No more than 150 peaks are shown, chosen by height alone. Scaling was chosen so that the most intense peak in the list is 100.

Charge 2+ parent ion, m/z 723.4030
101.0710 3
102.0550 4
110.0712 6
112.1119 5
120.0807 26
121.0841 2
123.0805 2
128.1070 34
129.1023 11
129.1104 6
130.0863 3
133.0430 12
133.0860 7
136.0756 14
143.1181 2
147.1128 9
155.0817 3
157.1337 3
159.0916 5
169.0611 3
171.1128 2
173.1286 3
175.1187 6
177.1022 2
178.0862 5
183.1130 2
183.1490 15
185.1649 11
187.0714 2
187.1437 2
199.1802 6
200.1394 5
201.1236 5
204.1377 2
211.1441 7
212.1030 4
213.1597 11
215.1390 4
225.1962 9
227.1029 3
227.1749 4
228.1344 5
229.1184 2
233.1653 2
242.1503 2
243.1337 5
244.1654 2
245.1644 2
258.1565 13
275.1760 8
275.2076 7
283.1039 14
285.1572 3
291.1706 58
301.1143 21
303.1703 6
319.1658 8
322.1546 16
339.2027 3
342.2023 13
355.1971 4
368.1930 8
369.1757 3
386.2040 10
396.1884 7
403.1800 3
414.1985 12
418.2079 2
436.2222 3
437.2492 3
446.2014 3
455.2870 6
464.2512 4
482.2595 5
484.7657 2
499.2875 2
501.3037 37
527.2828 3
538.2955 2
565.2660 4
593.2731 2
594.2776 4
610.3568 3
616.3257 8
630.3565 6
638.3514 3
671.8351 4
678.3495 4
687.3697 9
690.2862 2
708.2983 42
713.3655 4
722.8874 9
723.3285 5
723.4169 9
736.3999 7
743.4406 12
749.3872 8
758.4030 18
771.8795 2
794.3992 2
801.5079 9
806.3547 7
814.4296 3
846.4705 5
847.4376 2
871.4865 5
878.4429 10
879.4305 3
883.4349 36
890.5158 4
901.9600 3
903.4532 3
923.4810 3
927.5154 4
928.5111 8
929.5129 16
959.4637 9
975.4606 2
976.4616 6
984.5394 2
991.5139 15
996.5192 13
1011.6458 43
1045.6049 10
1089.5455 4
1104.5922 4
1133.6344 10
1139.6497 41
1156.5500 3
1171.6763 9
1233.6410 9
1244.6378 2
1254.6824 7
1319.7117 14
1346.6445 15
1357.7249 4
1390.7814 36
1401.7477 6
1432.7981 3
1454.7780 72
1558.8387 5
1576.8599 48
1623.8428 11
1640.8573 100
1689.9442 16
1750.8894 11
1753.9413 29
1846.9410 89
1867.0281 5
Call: IVELLEALEAM(+15.99)AK (fairly high)
PTMs: oxidation on M11; Formula: C64H112N14O21S; Precursor mass error: +4.7 ppm; Matched intensity: 9%; Bonds covered: 8 of 12; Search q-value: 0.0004; Order not shown by the fragments: I1-V2, L5-E6, A10-A12
Fragment annotation:
* 991.51 = y9+
* 342.20 = b3+
* 185.16 = a2+
* 213.16 = b2+
* 129.10 = y1-H2O+
* 1233.64 = y11+
* 147.11 = y1+
* 749.39 = y7+
* 455.29 = b4+
* 200.14 = y2-H2O+
* 201.12 = y2-NH3+
* 1104.59 = y10+
* 565.27 = y5+
* 102.06 = immonium E
* 927.52 = y9-CH4SO+
* 678.35 = y6+
* 814.43 = y8-CH4SO+
* 130.09 = y1-NH3+
* 436.22 = y4+

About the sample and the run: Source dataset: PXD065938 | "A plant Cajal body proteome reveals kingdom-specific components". The sample was taken from Nicotiana benthamiana. Recorded for this sample: material: leaf nuclear fractions and isolated Cajal bodies; extract: fluorescence-activated sorted nuclei and particles, crosslink reversed; method: label-free, Orbitrap Exploris 480, top20 HCD; pooled peak list. Peptides were generated by digestion with trypsin. Fragment peaks have been charge-reduced to 1+ wherever their charge could be determined.